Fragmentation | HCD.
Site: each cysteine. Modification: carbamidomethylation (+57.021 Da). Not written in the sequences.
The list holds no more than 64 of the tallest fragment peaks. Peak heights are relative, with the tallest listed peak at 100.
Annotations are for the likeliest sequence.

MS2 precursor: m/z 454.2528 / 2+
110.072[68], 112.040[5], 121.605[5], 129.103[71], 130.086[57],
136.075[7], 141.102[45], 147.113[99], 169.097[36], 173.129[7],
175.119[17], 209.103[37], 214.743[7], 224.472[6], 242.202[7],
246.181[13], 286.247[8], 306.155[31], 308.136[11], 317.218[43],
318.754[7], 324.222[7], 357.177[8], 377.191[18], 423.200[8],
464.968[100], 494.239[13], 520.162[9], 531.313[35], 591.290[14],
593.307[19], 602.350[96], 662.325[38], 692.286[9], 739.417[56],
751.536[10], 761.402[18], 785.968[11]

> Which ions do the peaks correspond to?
{"y1": 147.11, "y6": 602.35, "y1-H2O": 129.10, "imm(H)": 110.07, "y1-NH3": 130.09, "a2": 141.10, "y3": 317.22, "b7": 662.33, "internal-AH": 209.10, "b2": 169.10, "y5": 531.31, "b3": 306.16, "b4": 377.19, "b6": 591.29, "y2": 246.18, "internal-HAVD": 423.20, "internal-AVDA": 357.18}

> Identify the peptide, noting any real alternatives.
PAHAVDAVK 0.99

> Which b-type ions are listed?
b2, b3, b4, b6 and b7.

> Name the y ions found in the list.
y1, y2, y3, y5 and y6.

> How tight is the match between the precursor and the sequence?
Calculated m/z 454.2534 implies an error of -1.4 ppm.

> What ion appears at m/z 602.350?
m/z 602.350 is assigned as y6, that is, the last 6 residues (AVDAVK), charge 1+.